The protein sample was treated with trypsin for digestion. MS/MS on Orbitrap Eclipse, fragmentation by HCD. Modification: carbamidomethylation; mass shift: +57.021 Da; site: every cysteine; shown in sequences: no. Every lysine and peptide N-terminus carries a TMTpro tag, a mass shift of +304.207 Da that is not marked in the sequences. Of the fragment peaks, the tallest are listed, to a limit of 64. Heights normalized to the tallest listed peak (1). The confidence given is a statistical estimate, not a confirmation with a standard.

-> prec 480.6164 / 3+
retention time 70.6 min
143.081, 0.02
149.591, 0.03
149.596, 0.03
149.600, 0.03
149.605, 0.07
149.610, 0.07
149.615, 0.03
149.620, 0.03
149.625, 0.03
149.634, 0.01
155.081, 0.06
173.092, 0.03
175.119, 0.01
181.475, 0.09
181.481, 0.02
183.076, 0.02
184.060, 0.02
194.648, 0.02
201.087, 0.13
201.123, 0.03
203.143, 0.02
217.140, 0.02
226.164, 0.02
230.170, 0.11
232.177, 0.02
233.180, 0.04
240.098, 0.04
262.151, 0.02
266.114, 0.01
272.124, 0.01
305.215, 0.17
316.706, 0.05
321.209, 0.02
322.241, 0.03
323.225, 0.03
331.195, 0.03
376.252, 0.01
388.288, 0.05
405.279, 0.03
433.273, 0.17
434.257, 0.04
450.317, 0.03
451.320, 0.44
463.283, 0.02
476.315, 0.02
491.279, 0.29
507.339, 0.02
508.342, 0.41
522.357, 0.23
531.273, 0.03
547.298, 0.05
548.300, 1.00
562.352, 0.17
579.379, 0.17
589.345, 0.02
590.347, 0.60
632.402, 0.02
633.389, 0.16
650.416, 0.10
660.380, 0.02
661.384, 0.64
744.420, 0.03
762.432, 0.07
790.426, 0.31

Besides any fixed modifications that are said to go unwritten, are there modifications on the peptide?
No, none.

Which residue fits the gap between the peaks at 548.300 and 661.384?
Peak-to-peak difference 113.084; matches leucine or isoleucine (L/I), residue mass 113.084.

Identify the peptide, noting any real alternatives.
  QDLEQAK | 99%

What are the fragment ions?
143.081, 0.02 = unknown
149.591, 0.03 = unknown
149.596, 0.03 = unknown
149.600, 0.03 = unknown
149.605, 0.07 = unknown
149.610, 0.07 = unknown
149.615, 0.03 = unknown
149.620, 0.03 = unknown
149.625, 0.03 = unknown
149.634, 0.01 = unknown
155.081, 0.06 = unknown
173.092, 0.03 = unknown
175.119, 0.01 = unknown
181.475, 0.09 = unknown
181.481, 0.02 = unknown
183.076, 0.02 = unknown
184.060, 0.02 = unknown
194.648, 0.02 = unknown
201.087, 0.13 = unknown
201.123, 0.03 = unknown
203.143, 0.02 = unknown
217.140, 0.02 = unknown
226.164, 0.02 = y1^2
230.170, 0.11 = unknown
232.177, 0.02 = unknown
233.180, 0.04 = unknown
240.098, 0.04 = unknown
262.151, 0.02 = unknown
266.114, 0.01 = unknown
272.124, 0.01 = unknown
305.215, 0.17 = cleaved tag
316.706, 0.05 = unknown
321.209, 0.02 = unknown
322.241, 0.03 = unknown
323.225, 0.03 = unknown
331.195, 0.03 = unknown
376.252, 0.01 = unknown
388.288, 0.05 = unknown
405.279, 0.03 = a1
433.273, 0.17 = b1
434.257, 0.04 = unknown
450.317, 0.03 = unknown
451.320, 0.44 = y1
463.283, 0.02 = unknown
476.315, 0.02 = unknown
491.279, 0.29 = unknown
507.339, 0.02 = unknown
508.342, 0.41 = unknown
522.357, 0.23 = y2
531.273, 0.03 = b2-NH3
547.298, 0.05 = unknown
548.300, 1.00 = b2
562.352, 0.17 = unknown
579.379, 0.17 = unknown
589.345, 0.02 = unknown
590.347, 0.60 = unknown
632.402, 0.02 = y3-H2O
633.389, 0.16 = a3
650.416, 0.10 = y3
660.380, 0.02 = unknown
661.384, 0.64 = b3
744.420, 0.03 = unknown
762.432, 0.07 = y4-NH3
790.426, 0.31 = b4

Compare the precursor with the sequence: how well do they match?
The calculated value is m/z 480.6165, and the resulting error is -0.2 ppm.